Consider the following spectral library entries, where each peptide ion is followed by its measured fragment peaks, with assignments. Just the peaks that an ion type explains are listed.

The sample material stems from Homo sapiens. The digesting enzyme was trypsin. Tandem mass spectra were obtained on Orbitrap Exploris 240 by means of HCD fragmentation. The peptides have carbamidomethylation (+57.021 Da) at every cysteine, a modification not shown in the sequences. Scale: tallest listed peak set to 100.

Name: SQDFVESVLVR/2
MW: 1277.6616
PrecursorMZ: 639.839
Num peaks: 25
175.119 21 y1+
188.103 5 a2+
198.088 4 b2-H2O+
199.072 8 b2-NH3+
216.098 54 b2+
229.120 4 internal-VE
235.107 4 internal-DF-CO
244.094 7 internal-QD
263.103 6 internal-DF
314.097 18 b3-NH3+
331.124 42 b3+
362.171 3 internal-DFV
387.273 8 y3+
450.199 9 a4+
478.193 8 b4+
486.342 6 y4+
573.371 28 y5+
587.320 4 y10-H2O++
684.406 8 y6-H2O+
702.415 73 y6+
801.482 53 y7+
948.552 42 y8+
1045.574 4 y9-H2O+
1063.577 100 y9+
1174.615 4 y10-NH3+
Conf.: 0.99

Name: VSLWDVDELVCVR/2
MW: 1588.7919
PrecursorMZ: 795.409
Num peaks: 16
159.092 56 Imm-W
169.099 21 b2-H2O+
173.129 17 internal-SL-CO
175.119 52 y1+
187.108 17 b2+
201.123 20 internal-SL
282.181 38 b3-H2O+
415.196 10 internal-LWD
434.220 20 y3+
533.283 16 y4+
646.374 18 y5+
775.415 38 y6+
890.437 72 y7+
1057.530 15 b9+
1104.529 100 y9+
1290.620 52 y10+
Conf.: 0.99

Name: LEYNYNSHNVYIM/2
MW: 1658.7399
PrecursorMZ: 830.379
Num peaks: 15
150.058 31 y1+
215.139 97 a2+
243.134 100 b2+
263.142 40 y2+
339.140 9 internal-NSH
351.176 7 internal-HNV
406.198 10 b3+
438.211 10 internal-SHNV
453.184 9 internal-NSHN
568.243 10 b9++
1004.409 8 b8-NH3+
1118.459 8 b9-NH3+
1135.481 23 b9+
1234.550 25 b10+
1397.613 8 b11+
Conf.: 0.99

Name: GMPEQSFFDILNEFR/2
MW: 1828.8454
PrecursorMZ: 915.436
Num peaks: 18
175.119 29 y1+
199.108 50 internal-PE-CO
216.100 19 internal-QS
227.102 82 internal-PE
322.188 23 y2+
355.162 55 internal-PEQ
565.271 26 y4+
678.356 58 y5+
791.437 62 y6+
821.388 20 y13++
906.466 68 y7+
1053.539 90 y8+
1200.608 74 y9+
1287.632 100 y10+
1398.672 31 y11-NH3+
1415.678 47 y11+
1544.748 24 y12+
1641.811 23 y13+
Conf.: 0.99

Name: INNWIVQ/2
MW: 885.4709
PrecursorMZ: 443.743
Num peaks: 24
101.071 8 Imm-Q
129.066 12 y1-H2O+
130.050 60 y1-NH3+
147.077 100 y1+
159.091 6 Imm-W
185.166 2 internal-IV-CO
200.140 3 a2+
213.160 2 internal-IV
228.134 15 b2+
229.094 8 internal-NN
229.119 3 y2-NH3+
246.145 18 y2+
272.174 4 internal-WI-CO
273.134 6 internal-NW-CO
300.173 2 internal-WI
301.129 6 internal-NW
342.177 18 b3+
414.211 4 internal-NWI
415.170 11 internal-NNW
500.264 10 a4+
511.228 5 b4-NH3+
528.257 9 b4+
624.314 3 b5-NH3+
641.338 2 b5+
Conf.: 0.95